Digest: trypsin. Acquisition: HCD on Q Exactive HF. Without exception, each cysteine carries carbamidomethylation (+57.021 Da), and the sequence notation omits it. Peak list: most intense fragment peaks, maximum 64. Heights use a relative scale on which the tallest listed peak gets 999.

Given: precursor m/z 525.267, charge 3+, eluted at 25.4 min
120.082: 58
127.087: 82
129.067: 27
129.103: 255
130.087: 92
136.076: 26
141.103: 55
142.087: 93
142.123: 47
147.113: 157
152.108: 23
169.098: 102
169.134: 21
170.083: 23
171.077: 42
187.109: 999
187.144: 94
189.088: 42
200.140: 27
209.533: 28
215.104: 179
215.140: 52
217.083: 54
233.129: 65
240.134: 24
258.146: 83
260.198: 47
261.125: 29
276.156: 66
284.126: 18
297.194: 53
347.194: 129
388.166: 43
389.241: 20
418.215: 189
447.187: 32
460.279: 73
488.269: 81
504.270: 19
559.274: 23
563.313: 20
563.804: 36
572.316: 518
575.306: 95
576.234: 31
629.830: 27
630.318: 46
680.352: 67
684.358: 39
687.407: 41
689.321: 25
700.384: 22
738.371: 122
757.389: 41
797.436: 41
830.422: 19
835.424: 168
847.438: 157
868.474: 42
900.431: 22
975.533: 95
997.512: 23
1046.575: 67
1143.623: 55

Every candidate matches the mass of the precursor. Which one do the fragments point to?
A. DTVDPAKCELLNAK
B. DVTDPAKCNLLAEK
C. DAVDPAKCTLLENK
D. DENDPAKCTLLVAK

B fits best. Matched b and y ions: 10 for A, 14 for B, 1 for C and 1 for D.

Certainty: 0.90
Ions assigned:
147.113	y1+
276.156	y2+
347.194	y3+
460.279	y4+
687.407	y6+
847.438	y7+
975.533	y8+
488.269	y8++
1046.575	y9+
1143.623	y10+
572.316	y10++
629.830	y11++
680.352	y12++
215.104	b2+
129.103	y1-H2O+
130.087	y1-NH3+
258.146	y2-H2O+
563.313	y10-H2O++
563.804	y10-NH3++
187.109	a2+
141.103	int PA-CO
169.098	int PA
189.088	int TD-CO
200.140	int AK
217.083	int TD
284.126	int DPA
297.194	int PAK
388.166	int CNL